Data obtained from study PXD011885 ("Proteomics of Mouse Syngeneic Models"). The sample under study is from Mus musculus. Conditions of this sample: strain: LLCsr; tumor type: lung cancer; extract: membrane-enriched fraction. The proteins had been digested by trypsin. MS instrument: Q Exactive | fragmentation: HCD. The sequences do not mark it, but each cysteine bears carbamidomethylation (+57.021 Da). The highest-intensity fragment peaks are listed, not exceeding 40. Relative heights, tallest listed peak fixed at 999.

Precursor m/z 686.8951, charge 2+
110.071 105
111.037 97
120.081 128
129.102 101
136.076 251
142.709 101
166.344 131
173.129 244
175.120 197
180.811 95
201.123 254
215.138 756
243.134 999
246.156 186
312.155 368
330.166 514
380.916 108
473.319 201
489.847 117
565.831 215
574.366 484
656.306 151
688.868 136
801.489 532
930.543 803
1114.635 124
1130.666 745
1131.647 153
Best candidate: LESIENLTGLRK
How sure: 0.99
Modifications: none; Error: +2.5 ppm; Intensity explained: 66%; Taxon: Mus musculus; Measured neutral mass: 1371.776 Da
Annotated peaks: y1-H2O at 129.102; internal-SI-CO at 173.129; internal-SI at 201.123; a2 at 215.138; b2 at 243.134; b3-H2O at 312.155; b3 at 330.166; y4 at 473.319; y10++ at 565.831; y5 at 574.366; y7 at 801.489; y8 at 930.543